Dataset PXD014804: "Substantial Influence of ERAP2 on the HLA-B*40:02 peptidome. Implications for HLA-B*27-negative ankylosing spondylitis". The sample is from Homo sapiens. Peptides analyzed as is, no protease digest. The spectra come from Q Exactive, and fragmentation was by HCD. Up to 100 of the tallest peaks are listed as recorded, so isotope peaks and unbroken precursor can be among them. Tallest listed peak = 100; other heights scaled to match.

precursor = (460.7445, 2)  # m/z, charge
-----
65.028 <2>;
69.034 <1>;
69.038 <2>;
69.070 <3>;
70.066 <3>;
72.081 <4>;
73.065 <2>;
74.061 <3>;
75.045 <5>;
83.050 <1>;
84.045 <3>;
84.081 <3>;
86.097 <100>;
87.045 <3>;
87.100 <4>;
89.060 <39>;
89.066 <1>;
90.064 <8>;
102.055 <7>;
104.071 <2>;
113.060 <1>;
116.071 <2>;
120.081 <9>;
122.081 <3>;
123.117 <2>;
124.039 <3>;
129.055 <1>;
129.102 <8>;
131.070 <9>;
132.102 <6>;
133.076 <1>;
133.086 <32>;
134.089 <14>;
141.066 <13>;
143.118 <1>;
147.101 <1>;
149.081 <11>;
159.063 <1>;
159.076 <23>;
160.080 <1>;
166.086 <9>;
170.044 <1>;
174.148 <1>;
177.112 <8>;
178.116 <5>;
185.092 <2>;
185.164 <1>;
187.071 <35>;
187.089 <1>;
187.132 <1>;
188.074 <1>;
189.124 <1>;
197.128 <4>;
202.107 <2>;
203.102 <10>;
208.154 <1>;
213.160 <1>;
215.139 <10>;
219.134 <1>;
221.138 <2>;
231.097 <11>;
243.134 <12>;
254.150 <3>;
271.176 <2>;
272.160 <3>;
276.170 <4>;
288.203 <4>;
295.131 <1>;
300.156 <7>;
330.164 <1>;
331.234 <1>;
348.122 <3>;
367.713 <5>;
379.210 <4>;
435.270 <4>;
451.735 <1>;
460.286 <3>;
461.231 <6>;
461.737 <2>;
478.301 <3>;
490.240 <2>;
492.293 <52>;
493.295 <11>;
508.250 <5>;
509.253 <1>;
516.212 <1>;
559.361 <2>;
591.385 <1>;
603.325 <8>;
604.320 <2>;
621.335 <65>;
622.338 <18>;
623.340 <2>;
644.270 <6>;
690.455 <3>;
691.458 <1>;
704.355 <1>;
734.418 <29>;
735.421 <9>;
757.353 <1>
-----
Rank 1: GEIEGFRL 99%
Calculated monoisotopic mass: 919.4763 Da
Precursor mass error: -2.0 ppm
Explained intensity: 59%
From protein: Transforming growth factor beta-1 proprotein (TGFB1, P01137)
Residues: 212-219
Protein's organism: Homo sapiens
Stretches of unproven order: G1-E2
What each peak is: 84.045 immonium E-18; 86.097 immonium L/I; 87.100 immonium L/I isotope; 102.055 immonium E; 120.081 immonium F; 132.102 y1; 159.076 a2; 160.080 a2 isotope; 187.071 b2; 188.074 b2 isotope; 215.139 internal EI-28; 243.134 internal EI; 271.176 y2-17; 272.160 a3; 288.203 y2; 300.156 b3; 367.713 y6^2; 435.270 y3; 451.735 prec-18^2; 490.240 internal EGFR; 492.293 y4; 493.295 y4 isotope; 603.325 y5-18; 621.335 y5; 622.338 y5 isotope; 623.340 y5 2nd isotope; 734.418 y6; 735.421 y6 isotope